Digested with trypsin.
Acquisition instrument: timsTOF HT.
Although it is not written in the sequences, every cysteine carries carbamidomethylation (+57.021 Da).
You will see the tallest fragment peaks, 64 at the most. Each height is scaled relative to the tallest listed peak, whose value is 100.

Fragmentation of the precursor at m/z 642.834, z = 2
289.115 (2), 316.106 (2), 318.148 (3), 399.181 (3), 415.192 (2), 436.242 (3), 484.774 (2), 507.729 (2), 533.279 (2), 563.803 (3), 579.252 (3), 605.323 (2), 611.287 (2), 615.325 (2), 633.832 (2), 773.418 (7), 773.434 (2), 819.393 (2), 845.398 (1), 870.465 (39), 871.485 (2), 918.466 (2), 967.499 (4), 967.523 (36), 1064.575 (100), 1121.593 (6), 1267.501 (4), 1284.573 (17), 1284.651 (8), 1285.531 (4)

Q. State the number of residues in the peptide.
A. It has 13 residues.

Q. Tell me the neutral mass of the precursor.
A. 1283.653 Da = 2 × (m/z − 1.00728).

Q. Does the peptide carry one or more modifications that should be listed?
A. No, there is none to report.

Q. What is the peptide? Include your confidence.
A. YGPPPPANSTGVK
Confidence in the match: 0.99

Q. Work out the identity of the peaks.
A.
605.323 → y6
773.418 → y8
870.465 → y9
967.523 → y10
1064.575 → y11
1121.593 → y12
318.148 → b3
415.192 → b4
633.832 → p-H2O 2+
1284.651 → p

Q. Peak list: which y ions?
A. y6, y8, y9, y10, y11 and y12.

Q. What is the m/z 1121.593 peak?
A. Ion y12 is the peak at m/z 1121.593: the last 12 residues (GPPPPANSTGVK), charge 1+.

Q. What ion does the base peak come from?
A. m/z 1064.575 is due to y11, that is, the last 11 residues (PPPPANSTGVK), charge 1+.